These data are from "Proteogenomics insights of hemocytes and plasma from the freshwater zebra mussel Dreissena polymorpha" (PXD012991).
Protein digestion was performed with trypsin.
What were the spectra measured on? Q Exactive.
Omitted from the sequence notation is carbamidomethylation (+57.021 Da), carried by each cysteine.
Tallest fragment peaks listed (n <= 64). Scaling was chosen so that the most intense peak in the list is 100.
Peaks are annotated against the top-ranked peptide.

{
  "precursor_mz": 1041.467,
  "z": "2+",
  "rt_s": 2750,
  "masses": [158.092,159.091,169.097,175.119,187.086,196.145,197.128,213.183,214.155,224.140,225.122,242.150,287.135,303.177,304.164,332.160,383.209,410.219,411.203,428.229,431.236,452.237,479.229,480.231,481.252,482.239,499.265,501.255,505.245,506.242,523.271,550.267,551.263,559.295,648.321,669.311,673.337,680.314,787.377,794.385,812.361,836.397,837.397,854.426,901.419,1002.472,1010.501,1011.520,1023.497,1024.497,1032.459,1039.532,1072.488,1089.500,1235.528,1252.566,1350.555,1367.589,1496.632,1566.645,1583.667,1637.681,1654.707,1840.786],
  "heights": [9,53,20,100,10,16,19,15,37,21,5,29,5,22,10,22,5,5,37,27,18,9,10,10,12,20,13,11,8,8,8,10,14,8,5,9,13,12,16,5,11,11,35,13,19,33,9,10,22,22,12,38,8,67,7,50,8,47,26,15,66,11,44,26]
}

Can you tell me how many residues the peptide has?
Peptide length = 18 residues.

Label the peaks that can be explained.
  175.119 y1 +R
  303.177 y3 +GA
  431.236 y4 +Q
  559.295 y5 +Q
  673.337 y6 +N
  787.377 y7 +N
  901.419 y8 +N
  1002.472 y9 +T
  1089.500 y10 +S
  1252.566 y11 +Y
  1367.589 y12 +D
  1496.632 y13 +E
  1583.667 y14 +S
  1654.707 y15 +A
  1840.786 y16 +W
  242.150 b2 +QL
  428.229 b3 +W
  499.265 b4 +A
  158.092 y1-17
  1072.488 y10-17
  1235.528 y11-17
  1350.555 y12-17
  1566.645 y14-17
  1637.681 y15-17
  224.140 b2-18
  225.122 b2-17
  410.219 b3-18
  411.203 b3-17
  481.252 b4-18
  482.239 b4-17
  812.361 b7-18
  214.155 a2
  1032.459 precursor-18^2
  159.091 imm. W

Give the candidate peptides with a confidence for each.
QLWASEDYSTNNNQQGAR - 99%